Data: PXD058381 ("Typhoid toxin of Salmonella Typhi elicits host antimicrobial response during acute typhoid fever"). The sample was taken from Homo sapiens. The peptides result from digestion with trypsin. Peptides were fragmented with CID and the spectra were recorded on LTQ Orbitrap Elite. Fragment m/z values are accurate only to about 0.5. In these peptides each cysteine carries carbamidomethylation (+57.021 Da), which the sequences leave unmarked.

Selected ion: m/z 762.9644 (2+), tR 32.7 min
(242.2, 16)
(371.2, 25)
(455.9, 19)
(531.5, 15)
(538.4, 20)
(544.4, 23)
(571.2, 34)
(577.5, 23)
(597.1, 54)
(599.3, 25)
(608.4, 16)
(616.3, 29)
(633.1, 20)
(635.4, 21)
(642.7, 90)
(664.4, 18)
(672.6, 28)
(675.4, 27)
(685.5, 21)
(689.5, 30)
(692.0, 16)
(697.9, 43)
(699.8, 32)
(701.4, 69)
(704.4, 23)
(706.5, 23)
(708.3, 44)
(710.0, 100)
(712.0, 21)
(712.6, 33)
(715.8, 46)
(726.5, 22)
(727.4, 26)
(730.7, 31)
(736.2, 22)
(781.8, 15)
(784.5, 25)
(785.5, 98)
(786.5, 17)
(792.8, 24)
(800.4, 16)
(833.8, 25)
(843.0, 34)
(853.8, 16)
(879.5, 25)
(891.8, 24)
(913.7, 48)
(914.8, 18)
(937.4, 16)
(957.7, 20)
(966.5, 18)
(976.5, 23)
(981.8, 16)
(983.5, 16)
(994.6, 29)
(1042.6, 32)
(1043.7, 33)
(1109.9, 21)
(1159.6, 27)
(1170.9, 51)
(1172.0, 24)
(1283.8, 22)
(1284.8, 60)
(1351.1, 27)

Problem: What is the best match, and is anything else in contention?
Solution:
- IQIQEKLQQLKR (confidence 0.99)

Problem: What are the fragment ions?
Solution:
| m/z | ion |
|---|---|
| 242.2 | b2 |
| 544.4 | y4 |
| 642.7 | y10++ |
| 672.6 | y5 |
| 706.5 | y11++ |
| 785.5 | y6 |
| 786.5 | y6 13C |
| 853.8 | b7 |
| 913.7 | y7 |
| 914.8 | y7 13C |
| 981.8 | b8 |
| 1042.6 | y8 |
| 1109.9 | b9 |
| 1170.9 | y9 |
| 1172.0 | y9 13C |
| 1283.8 | y10 |
| 1351.1 | b11 |